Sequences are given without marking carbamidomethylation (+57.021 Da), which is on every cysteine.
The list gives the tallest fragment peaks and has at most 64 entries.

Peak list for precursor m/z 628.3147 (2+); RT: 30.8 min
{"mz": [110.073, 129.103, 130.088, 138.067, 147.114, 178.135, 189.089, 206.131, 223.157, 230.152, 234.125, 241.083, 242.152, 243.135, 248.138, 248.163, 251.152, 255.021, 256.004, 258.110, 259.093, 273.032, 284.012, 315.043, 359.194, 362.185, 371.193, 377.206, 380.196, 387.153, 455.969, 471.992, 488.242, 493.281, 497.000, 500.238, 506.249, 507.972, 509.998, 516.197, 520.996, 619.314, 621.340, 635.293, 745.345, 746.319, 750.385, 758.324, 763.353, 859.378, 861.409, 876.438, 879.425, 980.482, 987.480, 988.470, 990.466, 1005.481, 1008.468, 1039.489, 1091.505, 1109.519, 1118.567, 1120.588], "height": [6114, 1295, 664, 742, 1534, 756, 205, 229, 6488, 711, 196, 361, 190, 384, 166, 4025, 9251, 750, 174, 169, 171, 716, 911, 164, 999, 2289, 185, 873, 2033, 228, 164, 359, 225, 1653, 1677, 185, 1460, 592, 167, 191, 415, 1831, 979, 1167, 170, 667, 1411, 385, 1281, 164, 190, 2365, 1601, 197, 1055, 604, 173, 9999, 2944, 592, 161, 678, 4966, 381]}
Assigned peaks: 110.073 -> immonium H, 129.103 -> y1-H2O, 130.088 -> y1-NH3, 147.114 -> y1, 223.157 -> a2, 230.152 -> y2-H2O, 241.083 -> EE-H2O internal, 242.152 -> IQ internal, 243.135 -> LE internal, 248.163 -> y2, 251.152 -> b2, 258.110 -> QE internal, 259.093 -> EE internal, 359.194 -> y3-H2O, 362.185 -> b3-H2O, 371.193 -> EIQ internal, 377.206 -> y3, 380.196 -> b3, 387.153 -> QEE internal, 488.242 -> y4-H2O, 493.281 -> b4, 500.238 -> EIQE internal, 506.249 -> y4, 516.197 -> QEEE internal, 619.314 -> p-H2O^2+, 621.340 -> b5, 635.293 -> y5, 745.345 -> y6-H2O, 746.319 -> y6-NH3, 750.385 -> b6, 763.353 -> y6, 861.409 -> b7-H2O, 876.438 -> y7, 879.425 -> b7, 980.482 -> a8, 990.466 -> b8-H2O, 1005.481 -> y8, 1008.468 -> b8, 1091.505 -> b9-H2O, 1109.519 -> b9, 1118.567 -> y9
Top hit: HLEIQEEETK
Match probability: 0.99
Competing matches: none found
Formula: C53H86N14O21; Intensity explained: 86%; Protein: Vasoactive intestinal polypeptide receptor 2 (VIPR2, P41587); Species: Homo sapiens; Observed mass: 1254.615 Da

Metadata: The biological material was derived from Homo sapiens. Peptides were fragmented with HCD.